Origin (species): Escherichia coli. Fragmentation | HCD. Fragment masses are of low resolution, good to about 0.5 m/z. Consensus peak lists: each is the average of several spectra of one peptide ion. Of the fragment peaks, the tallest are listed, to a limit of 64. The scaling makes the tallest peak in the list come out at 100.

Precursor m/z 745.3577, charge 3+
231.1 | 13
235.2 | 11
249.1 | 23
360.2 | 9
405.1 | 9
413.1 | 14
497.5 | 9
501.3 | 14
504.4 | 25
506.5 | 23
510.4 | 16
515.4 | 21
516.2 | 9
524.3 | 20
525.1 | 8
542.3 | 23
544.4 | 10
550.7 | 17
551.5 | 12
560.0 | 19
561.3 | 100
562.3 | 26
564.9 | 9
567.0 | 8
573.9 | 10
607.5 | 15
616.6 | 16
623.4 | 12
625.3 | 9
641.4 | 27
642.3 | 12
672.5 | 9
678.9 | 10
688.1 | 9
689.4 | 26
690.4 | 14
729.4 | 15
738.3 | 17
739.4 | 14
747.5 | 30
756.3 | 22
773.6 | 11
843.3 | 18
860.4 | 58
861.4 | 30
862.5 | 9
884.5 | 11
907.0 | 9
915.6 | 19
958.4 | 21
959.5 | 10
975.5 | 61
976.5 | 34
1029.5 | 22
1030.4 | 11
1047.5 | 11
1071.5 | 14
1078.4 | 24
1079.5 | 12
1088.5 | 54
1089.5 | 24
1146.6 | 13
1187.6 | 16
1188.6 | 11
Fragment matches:
| m/z | ion |
|---|---|
| 360.2 | y3 +GQR |
| 504.4 | y5 +GS |
| 561.3 | y6 +G |
| 689.4 | y7 +Q |
| 860.4 | y9 +NG |
| 975.5 | y10 +D |
| 1088.5 | y11 +L |
| 1187.6 | y12 +V |
| 915.6 | y17 2+ |
| 542.3 | b4 |
| 641.4 | b5 +V |
| 756.3 | b6 +D |
| 884.5 | b7 +K |
| 1047.5 | b8 +Y |
| 1146.6 | b9 +V |
| 573.9 | b9 2+ |
| 688.1 | b11 2+ +LD |
| 773.6 | b13 2+ +NG |
| 1071.5 | y11-NH3 |
| 623.4 | b5-H2O |
| 1029.5 | b8-H2O |
| 678.9 | b11-H2O 2+ |
| 249.1 | a2 |
| 524.3 | b4-H2O or b8 2+ |
| 562.3 | y6 13C |
| 642.3 | b5 13C |
| 690.4 | y7 13C |
| 861.4 | y9 13C |
| 976.5 | y10 13C |
| 1030.4 | b8-H2O 13C |
| 1089.5 | y11 13C |
| 1188.6 | y12 13C |
Peptide candidates:
- EFQHVDKYVLDNGQGGSGQR: 99%
Molecular formula: C95H144N30O33 | Share of listed intensity explained: 63% | Backbone bonds with an ion: 13 of 19 | Protein match: Tryptophan biosynthesis protein TrpCF (trpC, P00909) | Residues the ladder does not order: E1-Q3, N12-G13, G16-S17, G18-R20